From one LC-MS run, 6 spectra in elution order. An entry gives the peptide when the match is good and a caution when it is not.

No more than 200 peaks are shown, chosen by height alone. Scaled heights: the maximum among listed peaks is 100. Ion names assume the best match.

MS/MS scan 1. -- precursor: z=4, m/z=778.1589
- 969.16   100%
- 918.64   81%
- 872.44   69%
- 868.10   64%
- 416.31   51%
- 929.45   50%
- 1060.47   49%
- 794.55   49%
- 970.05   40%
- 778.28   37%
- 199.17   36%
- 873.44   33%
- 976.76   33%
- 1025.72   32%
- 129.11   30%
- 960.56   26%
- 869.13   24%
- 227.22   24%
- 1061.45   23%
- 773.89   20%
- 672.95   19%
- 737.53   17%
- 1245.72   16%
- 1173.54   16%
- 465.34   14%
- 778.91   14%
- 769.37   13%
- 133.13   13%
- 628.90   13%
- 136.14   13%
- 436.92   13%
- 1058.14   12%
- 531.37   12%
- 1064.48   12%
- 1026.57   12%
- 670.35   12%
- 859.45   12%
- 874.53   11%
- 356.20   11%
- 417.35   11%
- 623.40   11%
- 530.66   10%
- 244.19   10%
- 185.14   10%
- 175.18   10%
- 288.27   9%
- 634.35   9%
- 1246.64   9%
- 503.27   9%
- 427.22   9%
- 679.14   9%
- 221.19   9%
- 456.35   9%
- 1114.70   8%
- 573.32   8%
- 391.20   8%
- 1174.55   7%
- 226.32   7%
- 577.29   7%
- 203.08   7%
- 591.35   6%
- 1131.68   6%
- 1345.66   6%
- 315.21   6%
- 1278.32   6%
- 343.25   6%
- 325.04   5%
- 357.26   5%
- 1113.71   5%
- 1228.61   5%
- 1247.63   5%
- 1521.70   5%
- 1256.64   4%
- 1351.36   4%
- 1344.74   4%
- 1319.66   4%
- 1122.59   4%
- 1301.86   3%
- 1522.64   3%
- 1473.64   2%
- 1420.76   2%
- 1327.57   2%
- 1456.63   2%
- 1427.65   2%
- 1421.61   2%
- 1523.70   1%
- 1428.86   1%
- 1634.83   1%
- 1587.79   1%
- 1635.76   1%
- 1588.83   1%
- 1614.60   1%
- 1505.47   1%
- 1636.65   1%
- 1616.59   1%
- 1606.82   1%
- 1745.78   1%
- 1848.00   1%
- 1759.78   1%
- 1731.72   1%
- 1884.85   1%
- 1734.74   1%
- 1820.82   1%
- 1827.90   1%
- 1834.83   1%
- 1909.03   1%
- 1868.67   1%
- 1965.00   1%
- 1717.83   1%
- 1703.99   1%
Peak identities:
y3 +LRK: 416.31
y4 +D: 531.37
y7 +PIM: 872.44
y7++: 436.92
y9 +MK: 1131.68
y10 +N: 1245.72
y10++: 623.40
y11 +V: 1344.74
y11++: 672.95
y12++ +E: 737.53
y13 +N: 1587.79
y13++: 794.55
y14++ +F: 868.10
y15++ +T: 918.64
y16++ +T: 969.16
y17++ +L: 1025.72
y22++: 1278.32
b2 +LL: 227.22
b3 +E: 356.20
b4 +A: 427.22
b6 +KN[+0.9840]: 670.35
b9 +STA: 929.45
b9++: 465.34
b10 +M: 1060.47
b10++: 530.66
b11 +L: 1173.54
y1-H2O: 129.11
y9-H2O: 1113.71
y10-NH3: 1228.61
y12-NH3: 1456.63
b9-H2O++: 456.35
b12-H2O: 1256.64
b12-H2O++: 628.90
a2: 199.17
prec-H2O++++: 773.89
y3 isotope: 417.35
y7 isotope: 873.44
b10 isotope: 1061.45
b11 isotope: 1174.55
y13 isotope: 1588.83
Match: LLEAKN[+0.9840]STAMLTTFNEVNMKPIMDLRK
Conf.: 0.98
Molecular formula: C135H229N35O42S3
Calculated mass: 3108.6021 Da
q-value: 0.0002

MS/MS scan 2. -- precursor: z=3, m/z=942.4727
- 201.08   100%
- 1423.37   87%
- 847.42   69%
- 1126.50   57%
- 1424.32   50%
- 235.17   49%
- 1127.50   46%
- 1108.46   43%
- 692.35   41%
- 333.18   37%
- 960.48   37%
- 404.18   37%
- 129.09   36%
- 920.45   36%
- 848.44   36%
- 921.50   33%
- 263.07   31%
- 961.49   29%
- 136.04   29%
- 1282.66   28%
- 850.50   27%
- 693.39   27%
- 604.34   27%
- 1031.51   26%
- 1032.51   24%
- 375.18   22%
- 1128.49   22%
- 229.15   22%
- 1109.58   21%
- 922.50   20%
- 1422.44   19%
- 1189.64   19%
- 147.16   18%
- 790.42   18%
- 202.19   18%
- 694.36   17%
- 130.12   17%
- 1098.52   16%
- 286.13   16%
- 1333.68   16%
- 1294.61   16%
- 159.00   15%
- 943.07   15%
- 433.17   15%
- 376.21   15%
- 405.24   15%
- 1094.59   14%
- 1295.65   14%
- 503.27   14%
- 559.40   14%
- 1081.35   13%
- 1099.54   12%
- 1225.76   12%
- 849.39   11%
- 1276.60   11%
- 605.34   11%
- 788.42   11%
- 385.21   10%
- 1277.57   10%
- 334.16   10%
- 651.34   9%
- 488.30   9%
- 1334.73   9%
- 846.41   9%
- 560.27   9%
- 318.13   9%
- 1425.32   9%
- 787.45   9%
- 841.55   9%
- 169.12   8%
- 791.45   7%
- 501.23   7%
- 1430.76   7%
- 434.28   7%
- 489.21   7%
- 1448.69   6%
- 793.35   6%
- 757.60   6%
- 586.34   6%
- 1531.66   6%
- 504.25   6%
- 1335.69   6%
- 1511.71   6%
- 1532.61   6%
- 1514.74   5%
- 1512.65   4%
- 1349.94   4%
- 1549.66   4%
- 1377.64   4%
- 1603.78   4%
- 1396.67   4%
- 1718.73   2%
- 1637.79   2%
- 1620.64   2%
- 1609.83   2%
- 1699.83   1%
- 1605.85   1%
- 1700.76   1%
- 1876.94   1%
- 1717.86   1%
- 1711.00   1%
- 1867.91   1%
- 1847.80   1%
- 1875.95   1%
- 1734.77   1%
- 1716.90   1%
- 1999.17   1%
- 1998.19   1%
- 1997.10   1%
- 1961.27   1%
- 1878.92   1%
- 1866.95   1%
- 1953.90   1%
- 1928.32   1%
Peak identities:
y1 +K: 147.16
y2 +W: 333.18
y3 +A: 404.18
y4 +V: 503.27
y5 +T: 604.34
y6 +W: 790.42
y7 +G: 847.42
y8 +L: 960.48
y9 +A: 1031.51
y11 +GT: 1189.64
y12 +S: 1276.60
y13 +G: 1333.68
y14 +D: 1448.69
y17 +PAT[-18.0106]: 1699.83
y17++: 850.50
y24++: 1225.76
b2 +YV: 263.07
b10: 1126.50
b12 +PA: 1294.61
b13 +T[-18.0106]: 1377.64
b15 +DG: 1549.66
y1-H2O: 129.09
y5-H2O: 586.34
y14-H2O: 1430.76
y15-NH3: 1514.74
y17-H2O++: 841.55
y19-H2O++: 920.45
b10-H2O: 1108.46
a2: 235.17
a10: 1098.52
immonium Y: 136.04
immonium W: 159.00
y4 isotope: 504.25
y5 isotope: 605.34
y6 isotope: 791.45
y7 isotope: 848.44
b10-H2O isotope: 1109.58
b10 isotope: 1127.50
b12 isotope: 1295.65
y13 isotope: 1334.73
y17 isotope: 1700.76
Match: YVLTGRYDSAPAT[-18.0106]DGSGTALGWTVAWK
Conf.: 0.45
Alternative assignments: YVLTGRYDSAPATD[-18.0106]GSGTALGWTVAWK 0.45
Protein's organism: Streptomyces avidinii

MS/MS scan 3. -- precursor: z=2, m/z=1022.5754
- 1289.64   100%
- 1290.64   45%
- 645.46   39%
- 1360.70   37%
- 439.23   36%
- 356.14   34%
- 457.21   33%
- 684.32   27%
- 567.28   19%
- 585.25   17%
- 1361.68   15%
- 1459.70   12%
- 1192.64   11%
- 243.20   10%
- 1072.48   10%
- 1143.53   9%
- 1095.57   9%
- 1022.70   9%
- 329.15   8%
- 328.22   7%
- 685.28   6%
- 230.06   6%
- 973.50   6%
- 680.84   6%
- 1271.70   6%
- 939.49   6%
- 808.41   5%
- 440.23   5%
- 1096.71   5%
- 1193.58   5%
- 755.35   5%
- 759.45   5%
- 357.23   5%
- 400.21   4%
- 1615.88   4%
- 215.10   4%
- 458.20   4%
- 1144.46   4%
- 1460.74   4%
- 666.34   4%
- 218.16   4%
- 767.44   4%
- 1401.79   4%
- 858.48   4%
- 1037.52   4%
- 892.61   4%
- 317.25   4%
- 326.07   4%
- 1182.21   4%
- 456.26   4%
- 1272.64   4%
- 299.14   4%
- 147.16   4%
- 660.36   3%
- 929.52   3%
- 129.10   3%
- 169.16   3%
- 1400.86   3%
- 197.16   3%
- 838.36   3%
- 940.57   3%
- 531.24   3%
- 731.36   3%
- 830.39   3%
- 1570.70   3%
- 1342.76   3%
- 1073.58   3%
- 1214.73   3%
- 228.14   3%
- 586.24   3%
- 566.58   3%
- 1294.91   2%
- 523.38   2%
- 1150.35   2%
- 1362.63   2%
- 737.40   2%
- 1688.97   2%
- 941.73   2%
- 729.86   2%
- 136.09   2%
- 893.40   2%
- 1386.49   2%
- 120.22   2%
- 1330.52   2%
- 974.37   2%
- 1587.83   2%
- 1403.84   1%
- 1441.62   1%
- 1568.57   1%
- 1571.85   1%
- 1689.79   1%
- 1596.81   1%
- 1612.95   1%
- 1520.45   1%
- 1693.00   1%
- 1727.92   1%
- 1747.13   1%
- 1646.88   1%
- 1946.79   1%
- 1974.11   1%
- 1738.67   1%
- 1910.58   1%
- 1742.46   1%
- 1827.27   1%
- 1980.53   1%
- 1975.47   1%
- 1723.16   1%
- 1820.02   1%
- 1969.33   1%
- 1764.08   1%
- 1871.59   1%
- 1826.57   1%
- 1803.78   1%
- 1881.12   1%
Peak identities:
y1 +K: 147.16
y2 +A: 218.16
y3 +V: 317.25
y5 +VD: 531.24
y7 +HV: 767.44
y8 +A: 838.36
y9 +T: 939.49
y11 +GV: 1095.57
y12 +P: 1192.64
y13 +P: 1289.64
y13++: 645.46
y14 +A: 1360.70
y14++: 680.84
y15 +V: 1459.70
b2 +[+27.9949]-TL: 243.20
b3 +L: 356.14
b4 +T: 457.21
b5 +Q: 585.25
b6 +V: 684.32
b7 +A: 755.35
b17: 1727.92
y1-H2O: 129.10
y3-H2O: 299.14
y13-H2O: 1271.70
y14-H2O: 1342.76
y16-NH3: 1570.70
b4-H2O: 439.23
b5-H2O: 567.28
b6-H2O: 666.34
b7-H2O: 737.40
a2: 215.10
a3: 328.22
b3 isotope: 357.23
b4 isotope: 458.20
b5 isotope: 586.24
b6 isotope: 685.28
y9 isotope: 940.57
y11 isotope: 1096.71
y12 isotope: 1193.58
y13 isotope: 1290.64
y14 isotope: 1361.68
y15 isotope: 1460.74
y16-NH3 isotope: 1571.85
Match: [+27.9949]-TLLTQVAPPGVTAHVVDVAK
Conf.: 0.85
Molecular formula: C92H154N24O28
Calculated mass: 2043.1364 Da
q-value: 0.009

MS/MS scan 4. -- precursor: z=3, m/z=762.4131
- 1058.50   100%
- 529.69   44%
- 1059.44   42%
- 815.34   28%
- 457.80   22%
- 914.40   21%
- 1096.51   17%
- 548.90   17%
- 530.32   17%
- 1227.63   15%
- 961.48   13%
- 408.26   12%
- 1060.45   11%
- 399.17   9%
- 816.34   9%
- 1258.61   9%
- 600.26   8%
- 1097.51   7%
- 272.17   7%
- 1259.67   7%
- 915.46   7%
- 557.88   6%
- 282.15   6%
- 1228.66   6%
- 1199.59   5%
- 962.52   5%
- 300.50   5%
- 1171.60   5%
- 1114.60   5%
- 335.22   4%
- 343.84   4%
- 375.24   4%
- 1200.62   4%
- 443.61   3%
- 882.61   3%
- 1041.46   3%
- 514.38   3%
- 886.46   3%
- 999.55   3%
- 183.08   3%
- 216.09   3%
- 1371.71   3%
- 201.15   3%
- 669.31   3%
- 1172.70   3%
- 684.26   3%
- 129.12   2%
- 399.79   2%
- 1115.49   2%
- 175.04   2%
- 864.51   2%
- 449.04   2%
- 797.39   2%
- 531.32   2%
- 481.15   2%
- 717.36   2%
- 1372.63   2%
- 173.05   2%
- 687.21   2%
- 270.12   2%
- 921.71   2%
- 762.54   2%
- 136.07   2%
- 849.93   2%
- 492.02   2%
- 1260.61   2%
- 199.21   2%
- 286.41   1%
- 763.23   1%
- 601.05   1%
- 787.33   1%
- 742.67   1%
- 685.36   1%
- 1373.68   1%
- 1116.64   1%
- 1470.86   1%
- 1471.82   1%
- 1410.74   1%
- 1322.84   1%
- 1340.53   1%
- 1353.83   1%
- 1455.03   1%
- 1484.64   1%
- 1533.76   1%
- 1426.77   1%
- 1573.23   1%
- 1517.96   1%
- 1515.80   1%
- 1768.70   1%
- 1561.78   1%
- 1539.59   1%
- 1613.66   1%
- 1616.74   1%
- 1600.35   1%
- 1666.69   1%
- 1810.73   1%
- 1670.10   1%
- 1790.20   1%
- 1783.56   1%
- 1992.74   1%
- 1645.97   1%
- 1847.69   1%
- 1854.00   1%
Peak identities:
y1 +R: 175.04
y3 +LS: 375.24
y7: 864.51
y8 +P: 961.48
y9 +P: 1058.50
y9++: 529.69
y10 +L: 1171.60
y11 +S: 1258.61
y12 +I: 1371.71
b2 +RN[+0.9840]: 272.17
b6: 600.26
b8 +SQ: 815.34
b8++: 408.26
b9 +V: 914.40
b9++: 457.80
b10++ +I: 514.38
b11 +S: 1114.60
b11++: 557.88
b12 +L: 1227.63
y9-NH3: 1041.46
b7-H2O: 669.31
b8-H2O: 797.39
b11-H2O: 1096.51
b11-H2O++: 548.90
a1: 129.12
a9: 886.46
b4-NH3 or b8-H2O++: 399.17
b8 isotope: 816.34
b9 isotope: 915.46
y8 isotope: 962.52
y9 isotope: 1059.44
b11 isotope: 1115.49
y10 isotope: 1172.70
b12 isotope: 1228.66
y11 isotope: 1259.67
y12 isotope: 1372.63
Match: RN[+0.9840]SGLASQVISLPPFQVDLSR
Conf.: 0.75
Alternative assignments: RN[+0.9840]SGLASQVISIPPFQVDLSR 0.20

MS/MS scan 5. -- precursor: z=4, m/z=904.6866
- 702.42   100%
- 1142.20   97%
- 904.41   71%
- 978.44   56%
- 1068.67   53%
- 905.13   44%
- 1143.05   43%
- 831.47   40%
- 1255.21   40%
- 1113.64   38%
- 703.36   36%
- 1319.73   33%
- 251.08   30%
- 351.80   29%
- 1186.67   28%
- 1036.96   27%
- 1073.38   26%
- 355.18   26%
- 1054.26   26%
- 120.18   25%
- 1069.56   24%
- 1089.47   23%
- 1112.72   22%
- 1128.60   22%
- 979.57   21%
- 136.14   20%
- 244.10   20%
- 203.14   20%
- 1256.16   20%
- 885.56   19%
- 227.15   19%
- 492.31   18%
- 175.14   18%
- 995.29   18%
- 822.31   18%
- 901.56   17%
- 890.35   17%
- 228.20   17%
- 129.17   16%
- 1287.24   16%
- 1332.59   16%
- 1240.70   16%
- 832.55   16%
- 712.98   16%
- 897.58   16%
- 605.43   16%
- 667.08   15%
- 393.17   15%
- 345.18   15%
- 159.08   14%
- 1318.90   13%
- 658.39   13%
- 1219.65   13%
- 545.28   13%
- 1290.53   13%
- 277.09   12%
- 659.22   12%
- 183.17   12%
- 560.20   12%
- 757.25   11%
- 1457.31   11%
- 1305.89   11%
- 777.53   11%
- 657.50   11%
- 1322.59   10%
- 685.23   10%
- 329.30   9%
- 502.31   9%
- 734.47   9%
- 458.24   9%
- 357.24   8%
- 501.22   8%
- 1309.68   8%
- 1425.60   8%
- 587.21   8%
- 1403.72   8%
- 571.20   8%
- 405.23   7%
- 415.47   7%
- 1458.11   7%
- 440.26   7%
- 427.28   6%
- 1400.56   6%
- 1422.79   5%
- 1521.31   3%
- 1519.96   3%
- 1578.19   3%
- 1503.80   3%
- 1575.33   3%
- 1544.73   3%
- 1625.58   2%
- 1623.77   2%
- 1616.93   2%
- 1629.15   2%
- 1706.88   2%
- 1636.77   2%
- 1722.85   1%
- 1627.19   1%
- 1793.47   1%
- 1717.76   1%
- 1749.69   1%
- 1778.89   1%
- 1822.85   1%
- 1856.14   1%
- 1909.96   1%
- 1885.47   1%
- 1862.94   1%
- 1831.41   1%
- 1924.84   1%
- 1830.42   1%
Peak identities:
y1 +R: 175.14
y3 +GL: 345.18
y4 +F: 492.31
y5 +L: 605.43
y6 +P: 702.42
y6++: 351.80
y7 +E: 831.47
y8 +F: 978.44
y11 +PEQ: 1332.59
y11++: 667.08
y14 +NEF: 1722.85
y25++: 1519.96
b3 +FMN: 393.17
b11: 1322.59
b14 +TAE: 1623.77
b15++ +R: 890.35
b18++ +LNE: 1068.67
b19++ +F: 1142.20
b21++ +PE: 1255.21
b22++ +Q: 1318.90
b24++ +FE: 1457.31
y5-H2O: 587.21
y9-NH3: 1089.47
b5-NH3: 560.20
a2: 251.08
immonium F: 120.18
y6 isotope: 703.36
y7 isotope: 832.55
y8 isotope: 979.57
Match: FMNLAFQHM[+15.9949]ADTAERLNEFPEQFEPLFGLR selected as M+1
Conf.: 0.95
Molecular formula: C164H240N42O47S2
Calculated mass: 3613.7122 Da
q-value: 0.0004

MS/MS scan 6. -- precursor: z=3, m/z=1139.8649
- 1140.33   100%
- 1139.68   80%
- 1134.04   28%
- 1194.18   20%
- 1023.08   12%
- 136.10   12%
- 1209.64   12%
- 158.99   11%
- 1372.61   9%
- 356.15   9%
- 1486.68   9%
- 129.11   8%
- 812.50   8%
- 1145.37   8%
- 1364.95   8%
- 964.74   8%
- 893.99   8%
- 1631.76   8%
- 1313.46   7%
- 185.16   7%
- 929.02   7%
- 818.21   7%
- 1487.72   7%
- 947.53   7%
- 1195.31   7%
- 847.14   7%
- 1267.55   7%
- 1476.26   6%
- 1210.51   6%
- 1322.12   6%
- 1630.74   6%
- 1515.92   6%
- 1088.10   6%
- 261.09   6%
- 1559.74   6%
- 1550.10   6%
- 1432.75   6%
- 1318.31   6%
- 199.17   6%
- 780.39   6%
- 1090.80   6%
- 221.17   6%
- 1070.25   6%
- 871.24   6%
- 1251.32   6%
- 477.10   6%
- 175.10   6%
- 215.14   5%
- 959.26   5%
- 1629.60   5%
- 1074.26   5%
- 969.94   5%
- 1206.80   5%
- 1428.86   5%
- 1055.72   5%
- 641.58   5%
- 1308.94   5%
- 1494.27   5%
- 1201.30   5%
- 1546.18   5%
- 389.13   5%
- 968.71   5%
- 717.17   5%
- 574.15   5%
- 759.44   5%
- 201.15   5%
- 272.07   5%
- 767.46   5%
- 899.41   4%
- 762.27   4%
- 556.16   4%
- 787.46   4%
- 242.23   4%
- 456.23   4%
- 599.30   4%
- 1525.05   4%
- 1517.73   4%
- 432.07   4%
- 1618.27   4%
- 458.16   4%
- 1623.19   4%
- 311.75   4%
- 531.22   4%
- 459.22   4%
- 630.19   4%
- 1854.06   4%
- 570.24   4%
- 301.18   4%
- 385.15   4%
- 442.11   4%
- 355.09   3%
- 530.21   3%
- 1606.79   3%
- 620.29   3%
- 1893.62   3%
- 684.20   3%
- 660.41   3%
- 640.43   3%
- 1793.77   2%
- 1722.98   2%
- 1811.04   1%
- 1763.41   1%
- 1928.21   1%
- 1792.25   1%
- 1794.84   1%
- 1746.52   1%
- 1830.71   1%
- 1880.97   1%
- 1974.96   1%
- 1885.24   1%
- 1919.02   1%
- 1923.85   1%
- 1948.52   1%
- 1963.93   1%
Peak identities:
y1 +R: 175.10
y2 +P: 272.07
y9: 947.53
y11 +FD: 1209.64
y12 +Y: 1372.61
y13 +N: 1486.68
y15++ +YH: 893.99
y21++: 1194.18
b6: 759.44
b13: 1432.75
b16 +VVY: 1793.77
b18++ +HN: 1023.08
y3-NH3: 356.15
b8-H2O: 899.41
a1: 129.11
a3: 389.13
y14++ or b7-H2O: 812.50
immonium Y: 136.10
y11 isotope: 1210.51
y13 isotope: 1487.72
b16 isotope: 1794.84
Match: RYPEVNASIDGDDVVYHNYFDVSMAVSTPR selected as M+1
Conf.: 0.85
Molecular formula: C150H222N40O50S
Calculated mass: 3415.5779 Da

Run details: Enzymatic digestion was performed using trypsin. The spectra come from Orbitrap Fusion, and fragmentation was by HCD. Fragments were measured at unit resolution, so match them within 0.5 m/z.